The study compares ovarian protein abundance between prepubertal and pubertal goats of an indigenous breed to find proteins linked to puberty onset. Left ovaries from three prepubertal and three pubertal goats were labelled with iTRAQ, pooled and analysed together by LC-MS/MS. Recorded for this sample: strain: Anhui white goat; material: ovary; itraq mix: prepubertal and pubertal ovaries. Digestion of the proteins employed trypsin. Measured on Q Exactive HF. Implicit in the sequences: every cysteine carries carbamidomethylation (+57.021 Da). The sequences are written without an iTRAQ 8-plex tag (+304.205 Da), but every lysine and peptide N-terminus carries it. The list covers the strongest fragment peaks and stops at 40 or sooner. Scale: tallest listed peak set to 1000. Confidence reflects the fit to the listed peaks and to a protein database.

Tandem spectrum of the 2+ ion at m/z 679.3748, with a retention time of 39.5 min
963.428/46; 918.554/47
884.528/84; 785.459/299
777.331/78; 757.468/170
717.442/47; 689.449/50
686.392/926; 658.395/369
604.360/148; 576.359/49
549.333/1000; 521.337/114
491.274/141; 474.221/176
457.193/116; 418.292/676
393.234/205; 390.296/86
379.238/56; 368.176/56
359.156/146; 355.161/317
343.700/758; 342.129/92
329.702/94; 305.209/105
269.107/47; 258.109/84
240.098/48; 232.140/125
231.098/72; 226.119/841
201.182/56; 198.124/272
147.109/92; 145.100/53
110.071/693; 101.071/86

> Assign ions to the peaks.
y4 474.22
b1 +L 418.29
b2 +M 549.33
b3 +H 686.39
b4 +V 785.46
b4^2 393.23
b5 +V 884.53
y2-H2O 231.10
y3-H2O 359.16
y4-NH3 457.19
a1 390.30
a2 521.34
a3 658.40
a4 757.47
int PQ-CO 198.12
int PQ 226.12
int QE-H2O 240.10
int QE 258.11
int MH 269.11
int PQE 355.16
imm. Q 101.07
imm. H 110.07
whole tag 305.21

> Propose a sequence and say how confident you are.
- LMHVVPQET [98%]

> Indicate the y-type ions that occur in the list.
y4.

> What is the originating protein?
Large neutral amino acids transporter small subunit 1 (A0A8C2RMD2), residues 497 to 505 (shared; other genes: 1).